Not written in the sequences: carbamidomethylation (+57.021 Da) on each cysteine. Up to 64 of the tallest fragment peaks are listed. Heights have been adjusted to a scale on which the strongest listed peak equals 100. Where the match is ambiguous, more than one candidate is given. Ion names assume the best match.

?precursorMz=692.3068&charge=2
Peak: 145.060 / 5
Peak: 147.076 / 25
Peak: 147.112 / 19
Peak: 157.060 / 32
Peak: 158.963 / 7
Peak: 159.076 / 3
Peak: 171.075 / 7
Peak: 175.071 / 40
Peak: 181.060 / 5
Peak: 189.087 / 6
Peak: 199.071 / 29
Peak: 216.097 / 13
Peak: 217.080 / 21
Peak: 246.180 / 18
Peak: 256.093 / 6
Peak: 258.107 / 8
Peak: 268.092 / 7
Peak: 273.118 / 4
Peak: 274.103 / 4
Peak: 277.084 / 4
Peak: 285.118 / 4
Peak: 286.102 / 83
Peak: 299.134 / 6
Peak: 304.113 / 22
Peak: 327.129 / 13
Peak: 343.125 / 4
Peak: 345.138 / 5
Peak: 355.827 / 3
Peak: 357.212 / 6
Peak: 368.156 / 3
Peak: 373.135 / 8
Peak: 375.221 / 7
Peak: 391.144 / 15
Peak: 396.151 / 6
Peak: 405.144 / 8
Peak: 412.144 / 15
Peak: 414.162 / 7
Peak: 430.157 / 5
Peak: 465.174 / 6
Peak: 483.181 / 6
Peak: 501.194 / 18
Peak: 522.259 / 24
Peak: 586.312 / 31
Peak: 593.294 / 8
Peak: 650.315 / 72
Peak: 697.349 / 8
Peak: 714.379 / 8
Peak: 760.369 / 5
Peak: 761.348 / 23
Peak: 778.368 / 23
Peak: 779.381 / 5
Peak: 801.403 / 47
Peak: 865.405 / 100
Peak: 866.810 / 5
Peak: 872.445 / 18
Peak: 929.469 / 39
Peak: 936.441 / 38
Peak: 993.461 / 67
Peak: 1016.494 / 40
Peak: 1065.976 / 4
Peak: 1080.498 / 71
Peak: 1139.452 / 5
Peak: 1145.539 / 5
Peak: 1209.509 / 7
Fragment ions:
* 147.112 = y1 +K
* 246.180 = y2 +V
* 375.221 = y3 +E
* 522.259 = y4 +M[Oxidation]
* 593.294 = y5 +A
* 650.315 = y6 +G
* 778.368 = y7 +Q
* 865.405 = y8 +S
* 936.441 = y9 +A
* 993.461 = y10 +G
* 1080.498 = y11 +S
* 175.071 = b2 +SS
* 304.113 = b3 +E
* 391.144 = b4 +S
* 357.212 = y3-H2O
* 714.379 = y7-CH4SO
* 760.369 = y7-H2O
* 761.348 = y7-NH3
* 801.403 = y8-CH4SO
* 872.445 = y9-CH4SO
* 929.469 = y10-CH4SO
* 1016.494 = y11-CH4SO
* 1145.539 = y12-CH4SO
* 157.060 = b2-H2O
* 286.102 = b3-H2O
* 373.135 = b4-H2O
* 430.157 = b5-H2O
* 501.194 = b6-H2O
* 147.076 = a2
* 145.060 = internal SG
* 159.076 = internal AS
* 189.087 = internal SE-CO
* 199.071 = internal SE-H2O
* 216.097 = internal SQ
* 217.080 = internal SE
* 256.093 = internal ESG-H2O
* 273.118 = internal SQG
* 274.103 = internal ESG
* 277.084 = internal M[Oxidation]E
* 345.138 = internal ESGA
* 405.144 = internal GAM[Oxidation]E
Peptide candidates: {"SSESGASQGAM[Oxidation]EVK": 0.99}
Modified residues: oxidation on M11
Calculated mass: 1382.5984 Da
Source protein: Chemotaxis protein (B9G79_03905, A0A1Z3N5K8)
Species: Bdellovibrio bacteriovorus
Precursor neutral mass: 1382.599 Da
Residues whose order the peaks leave open: none

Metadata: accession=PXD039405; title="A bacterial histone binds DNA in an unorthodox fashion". The sample: organism: Bdellovibrio bacteriovorus; material: cells; extract: whole cell extract; method: Q Exactive, HCD, 120 min gradient. Enzymatic digestion was performed using trypsin. Fragmented using HCD.